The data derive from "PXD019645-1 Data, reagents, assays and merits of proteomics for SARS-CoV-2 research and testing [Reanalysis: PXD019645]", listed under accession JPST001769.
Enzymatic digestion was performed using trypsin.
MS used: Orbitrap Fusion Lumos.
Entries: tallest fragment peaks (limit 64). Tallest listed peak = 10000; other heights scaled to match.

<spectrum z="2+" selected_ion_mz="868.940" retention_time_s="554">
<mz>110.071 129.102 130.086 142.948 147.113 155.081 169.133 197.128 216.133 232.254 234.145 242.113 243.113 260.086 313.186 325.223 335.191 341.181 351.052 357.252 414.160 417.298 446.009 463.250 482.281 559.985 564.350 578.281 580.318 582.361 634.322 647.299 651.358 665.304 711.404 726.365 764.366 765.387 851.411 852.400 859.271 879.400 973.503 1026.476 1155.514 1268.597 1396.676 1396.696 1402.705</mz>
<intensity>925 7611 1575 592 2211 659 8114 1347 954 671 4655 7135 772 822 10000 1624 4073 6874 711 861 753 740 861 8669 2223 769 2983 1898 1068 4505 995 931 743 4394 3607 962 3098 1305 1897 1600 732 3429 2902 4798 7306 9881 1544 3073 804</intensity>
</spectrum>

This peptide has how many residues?
Residue count: 17.

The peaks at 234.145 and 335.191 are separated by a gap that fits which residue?
The residue mass of threonine (T) is 101.048, which matches the gap of 101.046.

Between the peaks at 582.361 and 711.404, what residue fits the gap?
Spacing 129.043 -> glutamate (E), residue mass 129.043.

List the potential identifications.
SGPVKLEFDVSDGATSK
Reliability: near certain

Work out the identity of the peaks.
y1 +K 147.113
y2 +S 234.145
y3 +T 335.191
y5 +GA 463.250
y6 +D 578.281
y7 +S 665.304
y8 +V 764.366
y9 +D 879.400
y10 +F 1026.476
y11 +E 1155.514
y12 +L 1268.597
y13 +K 1396.696
b3 +SGP 242.113
b4 +V 341.181
b6 +KL 582.361
b7 +E 711.404
b9 +FD 973.503
y1-18 129.102
y1-17 130.086
y2-18 216.133
y7-18 647.299
b6-18 564.350
a4 313.186
int GP 155.081
int PV-28 169.133
int PV 197.128
int SDG 260.086
int PVK 325.223

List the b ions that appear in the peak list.
b3, b4, b6, b7 and b9.

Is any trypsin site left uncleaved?
The sequence shows 1: after K5.

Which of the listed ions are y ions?
y1, y2, y3, y5, y6, y7, y8, y9, y10, y11, y12 and y13.

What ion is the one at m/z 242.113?
m/z 242.113: b3, the first 3 residues (SGP), charge 1+.